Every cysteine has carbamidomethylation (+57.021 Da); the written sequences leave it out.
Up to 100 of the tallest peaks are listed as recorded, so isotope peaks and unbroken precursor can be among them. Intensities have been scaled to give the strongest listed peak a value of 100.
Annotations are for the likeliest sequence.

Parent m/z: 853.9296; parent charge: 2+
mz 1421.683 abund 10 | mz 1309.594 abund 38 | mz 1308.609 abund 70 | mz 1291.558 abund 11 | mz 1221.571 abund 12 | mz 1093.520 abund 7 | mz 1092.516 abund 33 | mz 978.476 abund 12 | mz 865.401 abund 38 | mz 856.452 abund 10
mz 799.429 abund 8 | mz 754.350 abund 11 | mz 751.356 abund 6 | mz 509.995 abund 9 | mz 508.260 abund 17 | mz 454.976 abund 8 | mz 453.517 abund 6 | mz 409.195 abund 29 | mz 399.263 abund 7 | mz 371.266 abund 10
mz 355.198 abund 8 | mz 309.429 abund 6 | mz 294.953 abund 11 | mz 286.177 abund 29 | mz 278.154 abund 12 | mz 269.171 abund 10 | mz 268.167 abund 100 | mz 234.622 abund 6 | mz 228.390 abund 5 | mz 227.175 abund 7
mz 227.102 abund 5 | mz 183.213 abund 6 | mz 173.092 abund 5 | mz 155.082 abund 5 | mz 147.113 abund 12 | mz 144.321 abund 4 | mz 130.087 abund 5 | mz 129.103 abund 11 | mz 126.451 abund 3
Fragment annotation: 129.103 [y1-H2O] | 130.087 [y1-NH3] | 147.113 [y1] | 155.082 [b2-H2O] | 173.092 [b2] | 227.175 [int(II)] | 268.167 [b3-H2O] | 269.171 [b3-H2O M+1] | 278.154 [y2] | 286.177 [b3] | 371.266 [a4] | 399.263 [b4] | 409.195 [y3] | 508.260 [y4] | 751.356 [y6] | 865.401 [y7] | 978.476 [y8] | 1092.516 [y9] | 1093.520 [y9 M+1] | 1221.571 [y10] | 1291.558 [y11-NH3] | 1308.609 [y11] | 1421.683 [y12]
Best match: ATIISENLNNEVMMK (very high, 99%)
Modified residues: none
Molecular formula: C71H123N19O25S2
Theoretical neutral mass: 1705.8379 Da
Intensity explained: 76%
Bond coverage: 12 of 14
Protein: Rab11 family-interacting protein 1 (RAB11FIP1, Q6WKZ4)
Organism: Homo sapiens

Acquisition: The origin of the sample is Homo sapiens. Fragmentation: HCD.